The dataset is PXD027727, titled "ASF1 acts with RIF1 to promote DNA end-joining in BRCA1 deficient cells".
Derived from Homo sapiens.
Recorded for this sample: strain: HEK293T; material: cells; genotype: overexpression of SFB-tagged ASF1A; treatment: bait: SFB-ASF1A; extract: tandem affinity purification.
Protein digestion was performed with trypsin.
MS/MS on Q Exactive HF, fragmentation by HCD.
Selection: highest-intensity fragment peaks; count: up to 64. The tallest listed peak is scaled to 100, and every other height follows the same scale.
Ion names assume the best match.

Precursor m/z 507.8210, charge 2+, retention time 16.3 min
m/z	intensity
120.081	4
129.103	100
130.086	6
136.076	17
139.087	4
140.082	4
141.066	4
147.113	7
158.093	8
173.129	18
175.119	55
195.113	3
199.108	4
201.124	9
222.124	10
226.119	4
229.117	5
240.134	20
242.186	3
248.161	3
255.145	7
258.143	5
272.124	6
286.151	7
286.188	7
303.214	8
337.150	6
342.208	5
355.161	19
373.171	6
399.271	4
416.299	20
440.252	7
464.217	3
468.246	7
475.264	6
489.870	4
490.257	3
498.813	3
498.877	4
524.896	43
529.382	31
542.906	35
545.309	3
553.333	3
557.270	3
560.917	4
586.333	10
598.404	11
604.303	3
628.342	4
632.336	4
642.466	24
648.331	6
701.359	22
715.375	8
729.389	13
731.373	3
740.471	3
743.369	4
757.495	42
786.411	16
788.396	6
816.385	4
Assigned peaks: 158.093 y1-NH3; 175.119 y1; 240.134 b2-H2O; 258.143 b2; 286.188 y2-NH3; 303.214 y2; 355.161 b3-H2O; 373.171 b3; 399.271 y3-NH3; 416.299 y3; 468.246 b4-H2O; 498.813 precursor-H2O(2+); 529.382 y4; 642.466 y5; 740.471 y6-NH3; 757.495 y6
Proposed peptide: EKDIIIKR (0.99)
Molecular formula: C45H83N13O13
Mass error: +4.1 ppm
Matched intensity: 36%
Backbone bonds with an ion: 6 of 7
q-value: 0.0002
Organism: Homo sapiens
Order not fixed by the main ion series: E1-K2